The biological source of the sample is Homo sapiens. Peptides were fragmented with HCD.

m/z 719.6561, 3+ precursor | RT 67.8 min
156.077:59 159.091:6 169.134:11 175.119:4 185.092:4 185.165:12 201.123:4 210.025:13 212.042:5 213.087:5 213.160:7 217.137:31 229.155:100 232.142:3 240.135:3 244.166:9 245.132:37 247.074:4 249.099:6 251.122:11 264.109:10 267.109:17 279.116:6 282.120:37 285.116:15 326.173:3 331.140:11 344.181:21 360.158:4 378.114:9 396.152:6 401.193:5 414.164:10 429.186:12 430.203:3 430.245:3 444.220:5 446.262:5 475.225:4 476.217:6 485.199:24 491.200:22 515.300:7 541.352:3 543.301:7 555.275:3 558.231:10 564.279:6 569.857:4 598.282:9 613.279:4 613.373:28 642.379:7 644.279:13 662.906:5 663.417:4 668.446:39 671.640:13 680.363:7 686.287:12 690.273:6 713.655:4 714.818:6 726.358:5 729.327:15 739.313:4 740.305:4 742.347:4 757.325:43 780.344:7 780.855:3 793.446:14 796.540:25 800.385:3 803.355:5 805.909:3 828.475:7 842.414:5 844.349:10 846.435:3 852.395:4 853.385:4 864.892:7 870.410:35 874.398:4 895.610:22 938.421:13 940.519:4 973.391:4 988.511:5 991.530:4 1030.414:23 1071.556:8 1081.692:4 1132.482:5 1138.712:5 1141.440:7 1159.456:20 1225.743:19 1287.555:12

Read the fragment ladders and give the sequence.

The uncharged mass of the precursor at m/z 719.6561 (3+) is 2155.946 Da.

y series, C-terminal residue first, counted from water plus a proton (19.018):
y1 156.077: +137.059 = H
y2 285.116: +129.039 = E
y3 414.164: +129.048 = E
y4 485.199: +71.035 = A
y5 598.282: +113.083 = L/I
y6 729.327: +131.045 = M
y7 844.349: +115.022 = D
y8 973.391: +129.042 = E
y9 1030.414: +57.023 = G
y10 1159.456: +129.042 = E
y11 1287.555: +128.099 = K
Spacing between the final y ion and MH+: 869.40 = an unresolved gap

b ions in order from the N-terminus, measured from a proton (1.007):
b(n) 282.120: +281.113 = an unresolved gap
b(n) 429.186: +147.066 = F
b(n) 558.231: +129.045 = E
b(n) 686.287: +128.056 = Q
b(n) 757.325: +71.038 = A
b(n) 870.410: +113.085 = L/I

Result: {281.113}FEQALKEGEDMLAEEH, incomplete where a mass is shown. Read L as L or I.

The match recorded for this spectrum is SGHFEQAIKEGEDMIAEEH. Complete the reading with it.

281.113 = SGH (calculated 281.112)
The whole peptide comes to 2155.948 Da, against 2155.946 measured.

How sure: 99%
Annotation:
| m/z | ion |
|---|---|
| 156.077 | y1 |
| 285.116 | y2 |
| 414.164 | y3 |
| 485.199 | y4 |
| 598.282 | y5 |
| 729.327 | y6 |
| 844.349 | y7 |
| 973.391 | y8 |
| 1030.414 | y9 |
| 1159.456 | y10 |
| 1287.555 | y11 |
| 644.279 | y11²⁺ |
| 864.892 | y15²⁺ |
| 938.421 | y16²⁺ |
| 671.640 | y17³⁺ |
| 282.120 | b3 |
| 429.186 | b4 |
| 558.231 | b5 |
| 686.287 | b6 |
| 757.325 | b7 |
| 870.410 | b8 |
| 564.279 | b10²⁺ |
| 714.818 | b13²⁺ |
| 780.344 | b14²⁺ |
| 267.109 | y2-H2O |
| 396.152 | y3-H2O |
| 1141.440 | y10-H2O |
| 264.109 | b3-H2O |
| 739.313 | b7-H2O |
| 740.305 | b7-NH3 |
| 852.395 | b8-H2O |
| 853.385 | b8-NH3 |
| 555.275 | b10-H2O²⁺ |
| 401.193 | a4 |
| 842.414 | a8 |
| 713.655 | precursor-H2O³⁺ |
| 217.137 | int MI-CO |
| 245.132 | int MI |
| 247.074 | int DM |
| 360.158 | int DMI |
| 476.217 | int FEQA |